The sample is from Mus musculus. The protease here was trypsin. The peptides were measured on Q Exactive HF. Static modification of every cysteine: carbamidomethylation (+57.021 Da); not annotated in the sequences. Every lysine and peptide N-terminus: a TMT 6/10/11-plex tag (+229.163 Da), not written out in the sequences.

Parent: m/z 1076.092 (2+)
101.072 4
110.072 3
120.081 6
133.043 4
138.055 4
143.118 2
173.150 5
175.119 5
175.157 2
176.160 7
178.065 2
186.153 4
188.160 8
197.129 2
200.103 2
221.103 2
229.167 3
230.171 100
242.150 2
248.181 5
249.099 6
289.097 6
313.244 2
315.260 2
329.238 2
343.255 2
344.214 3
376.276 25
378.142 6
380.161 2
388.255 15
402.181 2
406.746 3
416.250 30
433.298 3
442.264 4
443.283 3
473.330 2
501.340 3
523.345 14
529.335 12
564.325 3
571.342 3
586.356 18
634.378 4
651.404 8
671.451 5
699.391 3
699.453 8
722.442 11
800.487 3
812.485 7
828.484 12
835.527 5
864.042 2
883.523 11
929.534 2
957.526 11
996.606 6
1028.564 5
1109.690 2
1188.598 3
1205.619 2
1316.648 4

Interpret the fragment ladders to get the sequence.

The precursor is at m/z 1076.092, its charge is 2+, and its neutral mass is 2150.169 Da.

y ions read from the C-terminal end; the starting point is water plus a proton (19.018):
y1 376.276: +357.258 = K(+229.16)
y2 523.345: +147.069 = F
y3 651.404: +128.059 = Q
y4 722.442: +71.038 = A
y5 835.527: +113.085 = L/I
Subtracting the last y ion from MH+: 1315.65 = unidentified residues

b fragments, read from the N-terminus, starting with one proton (1.007):
b1 416.250: +415.243 = W with the terminal +229.16
b2 529.335: +113.085 = L/I
b3 586.356: +57.021 = G
b5 828.484: +242.128 = possibly E + L/I (order not shown)
b6 957.526: +129.042 = E
b7 1028.564: +71.038 = A
b8 1188.598: +160.034 = C(+57.02)
b9 1316.648: +128.050 = Q

So far the sequence reads WLG{242.128}EACQLAQFK, with masses in place of the unread parts. Leu and Ile weigh the same, so both are written L.

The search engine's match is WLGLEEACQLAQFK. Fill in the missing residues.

Gap 242.128 -> LE (242.127)
Whole peptide: calculated 2150.160 Da, measured 2150.169.

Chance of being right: 99%
Annotated peaks: 376.276 y1, 523.345 y2, 651.404 y3, 722.442 y4, 835.527 y5, 416.250 b1, 529.335 b2, 586.356 b3, 828.484 b5, 957.526 b6, 1028.564 b7, 1188.598 b8, 1316.648 b9, 634.378 y3-NH3, 388.255 a1, 501.340 a2, 800.487 a5, 929.534 a6, 200.103 AQ internal, 242.150 QL internal, 289.097 CQ internal, 402.181 CQL internal, 101.072 Imm-Q, 120.081 Imm-F, 133.043 Imm-C(cam), 230.171 intact tag